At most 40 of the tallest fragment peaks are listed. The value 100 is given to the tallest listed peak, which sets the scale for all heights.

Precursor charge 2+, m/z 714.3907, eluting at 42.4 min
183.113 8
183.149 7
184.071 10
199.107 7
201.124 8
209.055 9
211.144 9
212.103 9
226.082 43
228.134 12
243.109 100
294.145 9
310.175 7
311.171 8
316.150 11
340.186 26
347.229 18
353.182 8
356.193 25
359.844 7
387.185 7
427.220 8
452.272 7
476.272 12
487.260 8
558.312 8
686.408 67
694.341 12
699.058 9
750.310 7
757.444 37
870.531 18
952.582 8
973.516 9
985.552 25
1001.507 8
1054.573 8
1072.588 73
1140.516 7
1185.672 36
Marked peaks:
* 183.113 = IS-H2O internal
* 183.149 = PL-CO internal
* 201.124 = IS internal
* 211.144 = PL internal
* 226.082 = b2-NH3
* 243.109 = b2
* 316.150 = ISD internal
* 340.186 = PLE internal
* 347.229 = y3
* 356.193 = b3
* 387.185 = SDIA internal
* 427.220 = PLES internal
* 476.272 = y4
* 686.408 = y6
* 757.444 = y7
* 870.531 = y8
* 985.552 = y9
* 1054.573 = y10-H2O
* 1072.588 = y10
* 1185.672 = y11
Likeliest peptide: NQISDIAPLESLK (confidence 0.99)
Calculated mass: 1426.7668 Da | Precursor mass error: +0.1 ppm | Intensity explained: 77% | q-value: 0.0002 | Protein: non-specific serine/threonine protein kinase (CT1526, Q8KC98) | Species: Chlorobaculum tepidum | Order not shown by the fragments: N1-Q2, P8-L9, S11-K13

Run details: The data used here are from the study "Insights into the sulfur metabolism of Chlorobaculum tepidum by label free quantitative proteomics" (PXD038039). The origin of the sample is Chlorobaculum tepidum TLS. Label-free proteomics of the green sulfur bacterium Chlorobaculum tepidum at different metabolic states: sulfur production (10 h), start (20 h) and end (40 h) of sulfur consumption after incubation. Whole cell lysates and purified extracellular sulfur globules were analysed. Conditions of this sample: material: extracellular sulfur globules; time: 20 hours post incubation. Digestion of the proteins employed trypsin. These are HCD spectra.